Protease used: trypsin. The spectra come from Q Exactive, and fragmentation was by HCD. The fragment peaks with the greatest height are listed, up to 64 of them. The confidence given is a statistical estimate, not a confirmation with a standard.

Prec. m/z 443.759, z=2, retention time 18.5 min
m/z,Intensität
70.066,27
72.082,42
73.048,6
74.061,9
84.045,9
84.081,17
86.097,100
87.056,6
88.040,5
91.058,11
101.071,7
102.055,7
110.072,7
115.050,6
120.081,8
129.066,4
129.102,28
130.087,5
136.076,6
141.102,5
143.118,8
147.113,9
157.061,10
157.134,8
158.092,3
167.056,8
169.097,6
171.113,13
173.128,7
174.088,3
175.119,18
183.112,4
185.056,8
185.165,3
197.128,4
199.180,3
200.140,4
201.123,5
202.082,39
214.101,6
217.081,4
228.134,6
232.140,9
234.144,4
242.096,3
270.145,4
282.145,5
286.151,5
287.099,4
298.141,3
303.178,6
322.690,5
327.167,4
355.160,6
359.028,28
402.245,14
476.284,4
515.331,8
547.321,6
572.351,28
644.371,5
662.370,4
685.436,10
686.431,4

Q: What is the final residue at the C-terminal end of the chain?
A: That is arginine (R).

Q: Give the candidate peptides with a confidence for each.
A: SNLGLVQR (99%)

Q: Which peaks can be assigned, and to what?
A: imm V 72.082; imm Q-NH3 84.045; imm L/I 86.097; imm N 87.056; imm Q 101.071; int(LG-CO) 143.118; y_1-NH3 158.092; int(LG) 171.113; a_2 174.088; y_1 175.119; b_2-NH3 185.056; int(NL-CO) 200.140; b_2 202.082; int(NL) 228.134; y_2-NH3 286.151; b_3-NH3 298.141; y_2 303.178; b_4-NH3 355.160; y_3 402.245; y_4 515.331; y_5 572.351; y_6 685.436